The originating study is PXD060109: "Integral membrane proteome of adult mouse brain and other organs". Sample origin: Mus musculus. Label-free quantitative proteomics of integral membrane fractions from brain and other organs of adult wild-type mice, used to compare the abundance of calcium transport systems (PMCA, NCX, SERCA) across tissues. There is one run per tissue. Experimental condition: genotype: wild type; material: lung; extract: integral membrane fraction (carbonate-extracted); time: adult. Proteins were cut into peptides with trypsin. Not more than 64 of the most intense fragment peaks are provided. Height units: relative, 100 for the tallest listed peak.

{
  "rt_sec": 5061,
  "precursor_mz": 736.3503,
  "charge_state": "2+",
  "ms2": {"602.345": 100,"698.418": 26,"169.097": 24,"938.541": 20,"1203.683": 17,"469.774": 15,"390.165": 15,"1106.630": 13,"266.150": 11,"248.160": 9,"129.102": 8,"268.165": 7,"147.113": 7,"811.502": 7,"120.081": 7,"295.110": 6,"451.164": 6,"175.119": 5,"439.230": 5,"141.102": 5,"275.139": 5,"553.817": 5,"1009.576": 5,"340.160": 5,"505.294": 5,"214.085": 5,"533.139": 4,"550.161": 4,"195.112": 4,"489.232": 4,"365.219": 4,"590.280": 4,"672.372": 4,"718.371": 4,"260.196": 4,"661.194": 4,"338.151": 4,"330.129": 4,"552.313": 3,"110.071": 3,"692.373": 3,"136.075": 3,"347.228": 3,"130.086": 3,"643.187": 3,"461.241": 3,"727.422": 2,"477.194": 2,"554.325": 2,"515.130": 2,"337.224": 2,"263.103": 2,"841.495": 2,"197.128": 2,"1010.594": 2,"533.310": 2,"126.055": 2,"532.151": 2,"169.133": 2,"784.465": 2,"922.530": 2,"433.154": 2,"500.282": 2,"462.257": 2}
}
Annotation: 120.081 immonium F, 129.102 y1-H2O, 130.086 y1-NH3, 147.113 y1, 260.196 y2, 295.110 b2, 515.130 b4-H2O, 533.139 b4, 643.187 b5-H2O, 661.194 b5, 698.418 y6, 811.502 y7, 922.530 y8-NH3
Candidate peptides:
1. FM(ox)C(triox)SQLPNQVLK - very likely
Formula: C62H102N16O21S2
Calculated monoisotopic mass: 1470.6847 Da
Precursor mass error: +0.9 ppm
Bonds covered: 6 of 11
Protein match: EH domain-containing protein 4 (Ehd4, Q9EQP2)
Location: 139-150